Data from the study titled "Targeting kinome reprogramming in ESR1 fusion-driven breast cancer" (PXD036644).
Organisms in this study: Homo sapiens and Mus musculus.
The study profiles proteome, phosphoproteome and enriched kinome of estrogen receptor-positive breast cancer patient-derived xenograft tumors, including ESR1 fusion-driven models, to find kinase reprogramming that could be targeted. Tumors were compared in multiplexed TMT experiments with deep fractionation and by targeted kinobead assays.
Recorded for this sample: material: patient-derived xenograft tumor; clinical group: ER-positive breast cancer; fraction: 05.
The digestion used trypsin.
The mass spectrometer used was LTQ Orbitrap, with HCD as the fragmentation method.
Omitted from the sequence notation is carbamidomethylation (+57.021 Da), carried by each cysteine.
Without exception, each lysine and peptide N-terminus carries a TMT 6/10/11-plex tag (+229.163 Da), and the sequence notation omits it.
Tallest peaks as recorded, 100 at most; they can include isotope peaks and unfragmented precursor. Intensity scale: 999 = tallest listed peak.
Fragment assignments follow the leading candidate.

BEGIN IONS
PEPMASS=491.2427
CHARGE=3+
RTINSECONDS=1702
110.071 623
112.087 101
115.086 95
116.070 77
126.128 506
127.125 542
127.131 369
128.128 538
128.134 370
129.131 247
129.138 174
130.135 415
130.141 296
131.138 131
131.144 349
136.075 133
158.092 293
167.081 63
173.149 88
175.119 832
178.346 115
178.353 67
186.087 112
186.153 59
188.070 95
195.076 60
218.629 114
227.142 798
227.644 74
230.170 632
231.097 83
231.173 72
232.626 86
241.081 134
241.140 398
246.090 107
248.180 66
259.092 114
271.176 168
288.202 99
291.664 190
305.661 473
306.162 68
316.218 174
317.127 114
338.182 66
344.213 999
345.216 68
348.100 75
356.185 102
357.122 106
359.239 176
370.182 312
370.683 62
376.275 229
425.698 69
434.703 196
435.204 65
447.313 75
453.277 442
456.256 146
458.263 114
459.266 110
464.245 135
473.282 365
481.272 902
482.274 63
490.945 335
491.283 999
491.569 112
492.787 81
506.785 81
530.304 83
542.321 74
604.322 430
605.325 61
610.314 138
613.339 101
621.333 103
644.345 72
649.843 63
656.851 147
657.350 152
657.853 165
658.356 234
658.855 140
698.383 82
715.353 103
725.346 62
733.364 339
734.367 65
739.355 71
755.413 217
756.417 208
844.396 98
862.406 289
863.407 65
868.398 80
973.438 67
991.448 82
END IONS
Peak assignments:
* 175.119 = y1+ +R
* 288.202 = y2+ +L
* 359.239 = y3+ +A
* 473.282 = y4+ +N
* 604.322 = y5+ +M
* 733.364 = y6+ +E
* 862.406 = y7+ +E
* 991.448 = y8+ +E
* 344.213 = b1+ +N
* 481.272 = b2+ +H
* 241.140 = b2++
* 610.314 = b3+ +E
* 305.661 = b3++
* 739.355 = b4+ +E
* 370.182 = b4++
* 868.398 = b5+ +E
* 434.703 = b5++
* 158.092 = y1-NH3+
* 271.176 = y2-NH3+
* 456.256 = y4-NH3+
* 715.353 = y6-H2O+
* 844.396 = y7-H2O+
* 973.438 = y8-H2O+
* 464.245 = b2-NH3+
* 232.626 = b2-NH3++
* 425.698 = b5-H2O++
* 316.218 = a1+
* 453.277 = a2+
* 186.087 = internal NA
* 231.097 = internal EE-CO
* 241.081 = internal EE-H2O
* 246.090 = internal MN
* 259.092 = internal EE
* 317.127 = internal MNA
* 110.071 = imm. H
* 112.087 = imm. R-NH3
* 230.170 = tag ion
* 126.128 = reporter ion
* 127.125 = reporter ion
* 127.131 = reporter ion
* 128.128 = reporter ion
* 128.134 = reporter ion
* 129.131 = reporter ion
* 129.138 = reporter ion
* 130.135 = reporter ion
* 130.141 = reporter ion
* 131.138 = reporter ion
* 131.144 = reporter ion
* 231.173 = tag ion M+1
* 306.162 = b3++ M+1
* 345.216 = b1+ M+1
* 370.683 = b4++ M+1
* 435.204 = b5++ M+1
* 482.274 = b2+ M+1
* 605.325 = y5+ M+1
* 734.367 = y6+ M+1
* 863.407 = y7+ M+1
Best match: NHEEEMNALR
P(correct): 0.99
PTMs: only the fixed ones; Monoisotopic mass: 1470.7088 Da; Error: -1.7 ppm; Measured neutral mass: 1470.706 Da; Stretches of unproven order: none